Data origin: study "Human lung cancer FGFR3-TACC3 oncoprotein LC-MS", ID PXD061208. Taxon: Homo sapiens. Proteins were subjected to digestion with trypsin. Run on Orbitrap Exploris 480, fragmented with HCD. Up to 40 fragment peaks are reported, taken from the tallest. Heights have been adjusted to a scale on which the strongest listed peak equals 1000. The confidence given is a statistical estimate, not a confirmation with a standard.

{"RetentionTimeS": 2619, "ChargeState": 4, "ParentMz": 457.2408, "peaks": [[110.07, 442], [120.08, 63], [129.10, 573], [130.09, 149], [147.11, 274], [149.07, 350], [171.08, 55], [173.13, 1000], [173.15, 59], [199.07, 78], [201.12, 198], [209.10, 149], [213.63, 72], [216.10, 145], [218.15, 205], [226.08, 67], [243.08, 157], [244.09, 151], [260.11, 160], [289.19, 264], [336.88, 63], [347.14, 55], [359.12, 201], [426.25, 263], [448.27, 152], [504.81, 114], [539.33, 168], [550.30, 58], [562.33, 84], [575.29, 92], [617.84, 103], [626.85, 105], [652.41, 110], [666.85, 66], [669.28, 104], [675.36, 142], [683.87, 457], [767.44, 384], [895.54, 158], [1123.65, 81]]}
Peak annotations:
ion	m/z
y1 +K	147.11
y2 +A	218.15
y3 +A	289.19
y4^2 +H	213.63
y5 +L	539.33
y6 +I	652.41
y7 +D	767.44
y8 +K	895.54
y8^2	448.27
y9^2 +L	504.81
y9^3	336.88
y10 +D	1123.65
y10^2	562.33
y11^2 +E	626.85
y12^2 +N	683.87
b2 +MQ	260.11
b3 +S	347.14
y1-18	129.10
y1-17	130.09
y2-17	201.12
y11-18^2	617.84
y12-17^2	675.36
b2-17	243.08
HA internal	209.10
QS internal	216.10
NE-18 internal	226.08
NE internal	244.09
NED internal	359.12
immonium H	110.07
Best hit: MQSINEDLKDILHAAK
Est. probability: 99%
Calculated monoisotopic mass: 1824.9404 Da; Precursor error: -3.4 ppm; Share of listed intensity explained: 71%; Backbone bonds with an ion: 14 of 15; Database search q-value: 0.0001; Observed mass: 1824.934 Da